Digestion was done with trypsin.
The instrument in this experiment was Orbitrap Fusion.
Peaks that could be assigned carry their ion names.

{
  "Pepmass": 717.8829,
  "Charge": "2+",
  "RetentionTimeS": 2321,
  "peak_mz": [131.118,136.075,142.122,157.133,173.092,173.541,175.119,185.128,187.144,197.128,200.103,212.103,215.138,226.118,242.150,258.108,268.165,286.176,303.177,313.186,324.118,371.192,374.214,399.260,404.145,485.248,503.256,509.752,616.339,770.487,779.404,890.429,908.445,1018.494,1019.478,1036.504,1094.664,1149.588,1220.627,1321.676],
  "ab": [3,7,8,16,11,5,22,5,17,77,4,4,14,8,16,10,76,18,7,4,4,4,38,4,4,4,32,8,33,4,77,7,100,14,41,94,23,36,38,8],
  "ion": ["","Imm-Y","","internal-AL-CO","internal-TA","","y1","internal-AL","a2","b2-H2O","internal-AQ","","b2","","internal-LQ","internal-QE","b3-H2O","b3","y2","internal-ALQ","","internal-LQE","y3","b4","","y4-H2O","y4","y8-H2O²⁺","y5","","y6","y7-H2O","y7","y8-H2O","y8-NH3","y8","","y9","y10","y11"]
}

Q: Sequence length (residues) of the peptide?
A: It has 12 residues.

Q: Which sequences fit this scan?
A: LTALQEYIEAQR, very strong